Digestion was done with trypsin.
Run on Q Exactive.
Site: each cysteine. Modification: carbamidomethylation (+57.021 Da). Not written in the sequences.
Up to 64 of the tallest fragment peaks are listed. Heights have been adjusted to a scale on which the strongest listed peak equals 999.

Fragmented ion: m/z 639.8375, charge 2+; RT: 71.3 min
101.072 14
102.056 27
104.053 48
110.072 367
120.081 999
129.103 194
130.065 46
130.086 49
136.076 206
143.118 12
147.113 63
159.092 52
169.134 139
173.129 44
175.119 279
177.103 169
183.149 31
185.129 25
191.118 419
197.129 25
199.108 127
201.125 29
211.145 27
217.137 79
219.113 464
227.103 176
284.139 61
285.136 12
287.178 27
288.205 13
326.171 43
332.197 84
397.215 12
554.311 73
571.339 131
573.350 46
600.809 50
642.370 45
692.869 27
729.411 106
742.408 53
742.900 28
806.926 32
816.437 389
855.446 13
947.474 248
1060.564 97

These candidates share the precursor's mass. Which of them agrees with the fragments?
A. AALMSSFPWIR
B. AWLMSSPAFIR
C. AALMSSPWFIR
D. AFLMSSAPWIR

D, that is, AFLMSSAPWIR. Matched b and y ions per candidate: 3 for A, 2 for B, 2 for C and 10 for D.

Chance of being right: 99%
Interpreted peaks:
104.053,M immonium
120.081,F immonium
159.092,W immonium
175.119,y1
191.118,a2
219.113,b2
284.139,int(PW)
288.205,y2
332.197,b3
554.311,y4-NH3
571.339,y4
642.370,y5
729.411,y6
816.437,y7
947.474,y8
1060.564,y9